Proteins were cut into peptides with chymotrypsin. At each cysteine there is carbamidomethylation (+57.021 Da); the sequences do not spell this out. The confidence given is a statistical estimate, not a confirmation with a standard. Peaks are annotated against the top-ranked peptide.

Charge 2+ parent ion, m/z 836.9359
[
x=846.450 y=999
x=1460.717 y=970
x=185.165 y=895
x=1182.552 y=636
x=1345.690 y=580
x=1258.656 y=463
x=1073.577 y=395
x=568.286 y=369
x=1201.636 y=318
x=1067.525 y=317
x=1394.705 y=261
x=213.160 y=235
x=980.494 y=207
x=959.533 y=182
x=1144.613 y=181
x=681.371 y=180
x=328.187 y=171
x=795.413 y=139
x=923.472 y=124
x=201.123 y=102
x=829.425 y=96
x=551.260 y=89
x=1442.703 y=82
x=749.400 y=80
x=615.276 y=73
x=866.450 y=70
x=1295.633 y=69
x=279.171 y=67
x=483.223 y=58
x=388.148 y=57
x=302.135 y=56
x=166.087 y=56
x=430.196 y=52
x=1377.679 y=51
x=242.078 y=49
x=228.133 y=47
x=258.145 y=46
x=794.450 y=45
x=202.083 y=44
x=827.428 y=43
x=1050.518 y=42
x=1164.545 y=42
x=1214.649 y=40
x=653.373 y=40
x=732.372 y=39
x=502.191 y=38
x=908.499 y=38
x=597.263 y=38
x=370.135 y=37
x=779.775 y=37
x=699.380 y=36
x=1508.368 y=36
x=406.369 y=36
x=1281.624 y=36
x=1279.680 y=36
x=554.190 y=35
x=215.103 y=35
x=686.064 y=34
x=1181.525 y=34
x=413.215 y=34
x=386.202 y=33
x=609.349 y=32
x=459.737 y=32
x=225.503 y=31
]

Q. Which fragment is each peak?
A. 166.09 y1; 279.17 y2; 749.40 y6; 846.45 y7; 959.53 y8; 1073.58 y9; 1144.61 y10; 1201.64 y11; 1258.66 y12; 1345.69 y13; 1460.72 y14; 213.16 b2; 328.19 b3; 827.43 b9; 1279.68 b13; 1394.71 b14; 732.37 y6-NH3; 829.43 y7-NH3; 1442.70 y14-H2O; 1377.68 b14-NH3; 185.17 a2; 202.08 int SGG; 215.10 int VD; 228.13 int NL; 302.14 int VDS; 568.29 int PRQAD; 681.37 int PRQADI

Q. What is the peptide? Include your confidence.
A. {"LVDSGGANLPRQADIF": "confident"}